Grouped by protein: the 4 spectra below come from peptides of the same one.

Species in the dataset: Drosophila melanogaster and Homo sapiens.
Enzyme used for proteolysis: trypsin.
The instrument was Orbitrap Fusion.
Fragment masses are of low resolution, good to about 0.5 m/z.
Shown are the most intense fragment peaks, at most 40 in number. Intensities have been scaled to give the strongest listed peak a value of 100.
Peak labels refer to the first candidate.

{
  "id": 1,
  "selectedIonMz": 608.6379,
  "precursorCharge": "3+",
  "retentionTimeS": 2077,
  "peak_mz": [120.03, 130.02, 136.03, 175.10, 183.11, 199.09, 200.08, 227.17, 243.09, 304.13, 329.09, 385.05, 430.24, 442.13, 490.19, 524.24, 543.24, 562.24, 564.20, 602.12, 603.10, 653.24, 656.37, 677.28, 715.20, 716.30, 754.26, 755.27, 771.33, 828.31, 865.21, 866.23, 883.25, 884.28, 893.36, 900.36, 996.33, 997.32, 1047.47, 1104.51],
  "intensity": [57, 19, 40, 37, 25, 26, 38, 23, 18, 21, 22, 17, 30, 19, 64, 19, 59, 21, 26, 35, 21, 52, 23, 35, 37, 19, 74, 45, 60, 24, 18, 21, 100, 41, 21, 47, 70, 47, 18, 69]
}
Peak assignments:
175.10  y1
304.13  y2
490.19  y3
653.24  y4
754.26  y5
883.25  y6
996.33  y7
200.08  b2
329.09  b3
442.13  b4
602.12  b5
715.20  b6
828.31  b7
865.21  y6-H2O
866.23  y6-NH3
136.03  imm Y
716.30  b6 isotope
755.27  y5 isotope
884.28  y6 isotope
997.32  y7 isotope
Putative peptide: AQELC(+57.02)ILLETYWER
Reliability: 99%

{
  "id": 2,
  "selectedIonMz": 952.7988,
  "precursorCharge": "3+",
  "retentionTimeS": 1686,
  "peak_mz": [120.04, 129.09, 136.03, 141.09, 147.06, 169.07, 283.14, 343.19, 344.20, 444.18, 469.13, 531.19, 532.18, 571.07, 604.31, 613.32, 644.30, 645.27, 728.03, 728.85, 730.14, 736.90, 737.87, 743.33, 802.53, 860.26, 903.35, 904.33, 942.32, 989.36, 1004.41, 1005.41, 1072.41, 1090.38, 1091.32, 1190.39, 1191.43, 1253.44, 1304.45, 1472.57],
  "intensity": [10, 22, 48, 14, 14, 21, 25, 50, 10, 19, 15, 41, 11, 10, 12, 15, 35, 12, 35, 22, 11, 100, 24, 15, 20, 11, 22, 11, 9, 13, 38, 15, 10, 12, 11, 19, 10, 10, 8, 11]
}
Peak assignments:
147.06  y1
343.19  y3
444.18  y4
531.19  y5
644.30  y6
743.33  y7
903.35  y8
1004.41  y9
1190.39  y11
1304.45  y12
1472.57  y14
736.90  y14 2+
802.53  y15 2+
860.26  b7
989.36  b8
1090.38  b9
1253.44  b10
728.03  y14-H2O 2+
469.13  b4-NH3
730.14  b6-NH3
1072.41  b9-H2O
120.04  imm F
136.03  imm Y
532.18  y5 isotope
645.27  y6 isotope
904.33  y8 isotope
1005.41  y9 isotope
1191.43  y11 isotope
Putative peptide: IKDEFNLETYMPANGETC(+57.02)VISTPVK
Reliability: 99%

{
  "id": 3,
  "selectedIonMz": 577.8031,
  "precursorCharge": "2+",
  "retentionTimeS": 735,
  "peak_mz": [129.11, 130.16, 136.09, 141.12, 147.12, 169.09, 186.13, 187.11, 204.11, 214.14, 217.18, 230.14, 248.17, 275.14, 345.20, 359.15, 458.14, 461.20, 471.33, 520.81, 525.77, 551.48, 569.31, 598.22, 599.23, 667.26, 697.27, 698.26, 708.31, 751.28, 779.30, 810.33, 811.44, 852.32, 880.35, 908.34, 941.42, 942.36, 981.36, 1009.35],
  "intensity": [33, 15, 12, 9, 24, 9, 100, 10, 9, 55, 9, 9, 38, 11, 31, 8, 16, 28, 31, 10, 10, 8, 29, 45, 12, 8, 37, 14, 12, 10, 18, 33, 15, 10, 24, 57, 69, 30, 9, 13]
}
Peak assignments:
147.12  y1
204.11  y2
275.14  y3
461.20  y5
598.22  y6
697.27  y7
810.33  y8
941.42  y9
471.33  y9 2+
520.81  y10 2+
214.14  b2
345.20  b3
458.14  b4
751.28  b7
880.35  b8
129.11  y1-H2O
186.13  a2
599.23  y6 isotope
698.26  y7 isotope
811.44  y8 isotope
942.36  y9 isotope
Putative peptide: NVMLVHGEAGK
Reliability: 99%

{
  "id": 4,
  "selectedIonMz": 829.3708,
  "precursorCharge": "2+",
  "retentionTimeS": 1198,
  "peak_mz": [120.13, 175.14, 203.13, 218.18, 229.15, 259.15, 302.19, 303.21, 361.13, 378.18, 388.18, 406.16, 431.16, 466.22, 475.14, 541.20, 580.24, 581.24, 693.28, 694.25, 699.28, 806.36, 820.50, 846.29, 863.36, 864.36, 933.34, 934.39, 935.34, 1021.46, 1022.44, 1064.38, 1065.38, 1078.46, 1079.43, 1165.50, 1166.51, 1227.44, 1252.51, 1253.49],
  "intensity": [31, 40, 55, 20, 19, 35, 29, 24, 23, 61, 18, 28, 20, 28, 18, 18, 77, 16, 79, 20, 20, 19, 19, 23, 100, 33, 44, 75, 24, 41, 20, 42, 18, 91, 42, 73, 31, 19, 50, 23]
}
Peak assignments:
218.18  y2
541.20  y5
699.28  y7
846.29  y8
933.34  y9
1064.38  y10
1227.44  y11
203.13  b2
302.19  b3
431.16  b4
175.14  a2
820.50  precursor-H2O 2+
120.13  imm F
1065.38  y10 isotope
Putative peptide: MAVEYMSFSAHADAK
Reliability: 99%

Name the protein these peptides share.
Integrator complex subunit 11 (IntS11, Q9VAH9, Drosophila melanogaster).

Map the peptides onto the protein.
AQELCILLETYWER (245-258), MAVEYMSFSAHADAK (382-396), NVMLVHGEAGK (409-419), IKDEFNLETYMPANGETCVISTPVK (427-451).

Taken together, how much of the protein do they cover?
covered=65; length=597 residues; coverage=11%